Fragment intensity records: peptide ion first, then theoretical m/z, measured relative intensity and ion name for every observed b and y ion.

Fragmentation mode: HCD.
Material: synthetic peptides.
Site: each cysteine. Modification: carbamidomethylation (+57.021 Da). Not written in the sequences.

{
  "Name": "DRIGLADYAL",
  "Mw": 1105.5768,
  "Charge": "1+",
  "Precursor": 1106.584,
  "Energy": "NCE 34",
  "mz_array": [272.1353, 385.2194, 555.3250, 626.3621, 741.3890, 904.4523, 975.4894, 991.5571],
  "intensity_array": [7, 3, 2, 17, 100, 3, 5, 55],
  "label": ["b2", "b3", "b5", "b6", "b7", "b8", "b9", "y9"]
}

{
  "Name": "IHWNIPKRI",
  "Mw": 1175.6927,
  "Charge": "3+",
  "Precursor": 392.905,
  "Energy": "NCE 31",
  "mz_array": [251.1503, 257.1790, 288.2030, 416.2980, 437.2296, 463.7822, 513.3508, 532.3116, 551.2725, 626.4348, 740.4777, 926.5571],
  "intensity_array": [26, 15, 5, 15, 10, 8, 100, 15, 16, 10, 24, 11],
  "label": ["b2", "y4 2+", "y2", "y3", "b3", "y7 2+", "y4", "y8 2+", "b4", "y5", "y6", "y7"]
}

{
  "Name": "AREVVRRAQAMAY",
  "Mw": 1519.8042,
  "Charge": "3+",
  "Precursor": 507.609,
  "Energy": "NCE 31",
  "mz_array": [182.0812, 228.1455, 253.1183, 356.2166, 357.1881, 434.2672, 469.7858, 533.8151, 555.3250, 569.3336, 582.8190, 634.8539, 647.3403, 670.3724],
  "intensity_array": [100, 3, 32, 8, 3, 5, 7, 3, 5, 8, 10, 24, 17, 25],
  "label": ["y1", "b2", "y2", "b6 2+", "b3", "b7 2+", "b8 2+", "b9 2+", "b5", "b10 2+", "y10 2+", "b11 2+", "y11 2+", "b12 2+"]
}

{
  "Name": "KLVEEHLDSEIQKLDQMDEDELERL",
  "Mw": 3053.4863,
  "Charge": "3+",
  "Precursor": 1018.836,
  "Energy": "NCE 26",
  "mz_array": [288.2030, 341.2547, 470.2973, 530.3297, 590.7958, 599.3399, 647.3379, 659.3723, 711.3672, 736.3988, 775.4147, 817.3905, 831.9567, 849.4828, 881.4198, 889.4702, 903.4418, 937.9619, 953.4995, 964.5098, 1045.9991, 1076.5332, 1103.5126, 1149.5093, 1160.0547, 1180.5845, 1198.5680, 1228.5841, 1277.5677, 1293.6685, 1357.6267, 1392.5947, 1407.1609, 1505.6788],
  "intensity_array": [20, 20, 20, 10, 30, 30, 20, 30, 50, 20, 40, 40, 80, 30, 20, 100, 50, 30, 60, 40, 40, 20, 40, 40, 30, 20, 20, 30, 30, 40, 30, 30, 20, 10],
  "label": ["y2", "b3", "b4", "y4", "b10 2+", "b5", "b11 2+", "y5", "b12 2+", "b6", "b13 2+", "y13 2+", "b14 2+", "b7", "y14 2+", "b15 2+", "y7", "y15 2+", "b16 2+", "b8", "y17 2+", "b18 2+", "y18 2+", "y9", "y19 2+", "b10", "b20 2+", "y20 2+", "y10", "b11", "y22 2+", "y11", "y23 2+", "y12"]
}

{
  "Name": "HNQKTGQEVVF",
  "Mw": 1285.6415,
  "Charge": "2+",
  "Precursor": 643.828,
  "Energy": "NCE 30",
  "mz_array": [166.0863, 252.1091, 265.1547, 380.1677, 397.6988, 462.2201, 508.2627, 511.7543, 561.2885, 609.3104, 666.3318, 794.3904, 923.4330, 1022.5014, 1035.5470, 1121.5698, 1149.5898],
  "intensity_array": [6, 13, 14, 5, 3, 26, 3, 100, 48, 3, 2, 5, 8, 14, 2, 2, 6],
  "label": ["y1", "b2", "y2", "b3", "b7 2+", "b8 2+", "b4", "b9 2+", "b10 2+", "b5", "b6", "b7", "b8", "b9", "y9", "b10", "y10"]
}

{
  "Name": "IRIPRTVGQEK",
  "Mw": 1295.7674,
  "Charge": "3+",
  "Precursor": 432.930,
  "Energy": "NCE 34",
  "mz_array": [147.1128, 270.1924, 276.1554, 318.7188, 369.2427, 383.2765, 418.7769, 447.2876, 457.7563, 461.2354, 511.3169, 514.2984, 560.3038, 575.8382, 661.3515, 893.5679, 914.5054],
  "intensity_array": [35, 18, 7, 12, 8, 10, 10, 61, 9, 13, 100, 11, 6, 66, 5, 2, 3],
  "label": ["y1", "b2", "y2", "b5 2+", "b6 2+", "b3", "b7 2+", "b8 2+", "y8 2+", "y4", "b9 2+", "y9 2+", "y5", "b10 2+", "y6", "b8", "y8"]
}

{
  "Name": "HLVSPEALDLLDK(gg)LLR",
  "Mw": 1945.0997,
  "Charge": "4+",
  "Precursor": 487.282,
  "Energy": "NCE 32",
  "mz_array": [175.1190, 251.1503, 288.2030, 350.2187, 401.2871, 436.2716, 437.2507, 550.3271, 606.8691, 643.4250, 663.3461, 734.3832, 758.4519, 871.5359, 984.6201, 1099.6470],
  "intensity_array": [25, 28, 25, 20, 22, 16, 100, 18, 8, 26, 44, 18, 77, 50, 16, 30],
  "label": ["y1", "b2", "y2", "b3", "y3", "y6 2+", "b4", "y8 2+", "y9 2+", "y4", "b6", "b7", "y5", "y6", "y7", "y8"]
}

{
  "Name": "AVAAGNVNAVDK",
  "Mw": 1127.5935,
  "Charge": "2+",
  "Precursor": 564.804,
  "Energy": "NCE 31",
  "mz_array": [147.1128, 171.1128, 242.1499, 262.1397, 313.1870, 361.2082, 432.2453, 444.2327, 479.7513, 529.2855, 546.2882, 583.3198, 645.3566, 697.3628, 759.3995, 816.4210, 887.4581, 958.4952],
  "intensity_array": [26, 79, 56, 15, 7, 6, 10, 7, 8, 4, 29, 2, 17, 5, 12, 75, 54, 100],
  "label": ["y1", "b2", "b3", "y2", "b4", "y3", "y4", "y9 2+", "y10 2+", "y11 2+", "y5", "b7", "y6", "b8", "y7", "y8", "y9", "y10"]
}

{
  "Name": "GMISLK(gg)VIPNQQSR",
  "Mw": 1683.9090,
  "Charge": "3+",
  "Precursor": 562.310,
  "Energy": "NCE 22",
  "mz_array": [189.0692, 302.1533, 365.1855, 389.1853, 390.2096, 421.7276, 422.2415, 471.2618, 478.7835, 502.2694, 518.2681, 592.3307, 632.3110, 648.8727, 692.3888, 729.3638, 744.4073, 748.9308, 842.4479, 843.4757, 941.5163, 956.5598],
  "intensity_array": [8, 6, 66, 3, 2, 9, 6, 1, 4, 3, 3, 12, 5, 10, 33, 100, 5, 27, 7, 36, 4, 18],
  "label": ["b2", "b3", "y6 2+", "b4", "y3", "y7 2+", "b7 2+", "y8 2+", "b8 2+", "b5", "y4", "y9 2+", "y5", "y10 2+", "y11 2+", "y6", "b6", "y12 2+", "y7", "b7", "y8", "b8"]
}

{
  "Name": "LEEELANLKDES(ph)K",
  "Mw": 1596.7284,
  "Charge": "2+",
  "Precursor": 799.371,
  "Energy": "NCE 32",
  "mz_array": [147.1128, 243.1339, 372.1765, 501.2191, 558.1807, 614.3032, 685.3403, 686.2756, 912.4673, 984.4398, 1097.5238, 1155.5892, 1226.5664, 1284.6318],
  "intensity_array": [8, 100, 52, 46, 6, 10, 16, 9, 10, 27, 10, 16, 5, 6],
  "label": ["y1", "b2", "b3", "b4", "y4", "b5", "b6", "y5", "b8", "y8", "y9", "b10", "y10", "b11"]
}

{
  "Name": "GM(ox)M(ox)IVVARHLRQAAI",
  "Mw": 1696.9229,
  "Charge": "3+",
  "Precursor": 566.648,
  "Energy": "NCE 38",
  "mz_array": [132.1019, 203.1390, 205.0641, 352.0995, 404.7430, 482.7936, 518.3121, 558.3358, 567.8464, 617.3806, 671.4199, 673.9226, 747.4403, 808.4788],
  "intensity_array": [6, 3, 30, 15, 2, 2, 15, 4, 41, 100, 3, 76, 22, 9],
  "label": ["y1", "y2", "b2", "b3", "y7 2+", "y8 2+", "y9 2+", "y5", "y10 2+", "y11 2+", "y6", "y12 2+", "y13 2+", "y7"]
}

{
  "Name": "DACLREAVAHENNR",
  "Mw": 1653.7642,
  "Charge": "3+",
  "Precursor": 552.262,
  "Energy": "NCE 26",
  "mz_array": [175.1190, 187.0713, 335.1568, 370.6754, 373.1685, 403.2048, 408.6871, 420.2096, 455.7281, 458.2213, 493.7398, 532.2474, 562.2693, 598.3000, 626.7906, 654.8420, 669.3063, 683.8121, 734.8573, 740.3434, 740.8335, 745.3298, 816.3669, 839.4119, 915.4353, 986.4724],
  "intensity_array": [4, 12, 97, 58, 4, 31, 21, 9, 19, 14, 3, 100, 40, 5, 26, 21, 73, 4, 37, 51, 9, 17, 47, 9, 53, 76],
  "label": ["y1", "b2", "y5 2+", "y6 2+", "b6 2+", "y3", "b7 2+", "y7 2+", "y8 2+", "b8 2+", "b9 2+", "y4", "b10 2+", "y10 2+", "b11 2+", "y11 2+", "y5", "b12 2+", "y12 2+", "y6", "b13 2+", "b6", "b7", "y7", "b8", "b9"]
}

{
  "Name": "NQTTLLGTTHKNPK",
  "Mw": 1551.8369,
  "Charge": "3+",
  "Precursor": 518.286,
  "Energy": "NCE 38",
  "mz_array": [147.1128, 243.1088, 244.1656, 312.1848, 344.1565, 358.2085, 362.7086, 413.2325, 441.7432, 486.3035, 498.2853, 554.8273, 605.3511, 623.3624, 655.8750, 724.4100, 825.4577, 882.4792, 995.5632, 1108.6473, 1209.6949],
  "intensity_array": [32, 43, 76, 25, 5, 40, 22, 12, 93, 37, 100, 42, 34, 38, 12, 30, 19, 91, 49, 12, 3],
  "label": ["y1", "b2", "y2", "y5 2+", "b3", "y3", "y6 2+", "y7 2+", "y8 2+", "y4", "y9 2+", "y10 2+", "y11 2+", "y5", "y12 2+", "y6", "y7", "y8", "y9", "y10", "y11"]
}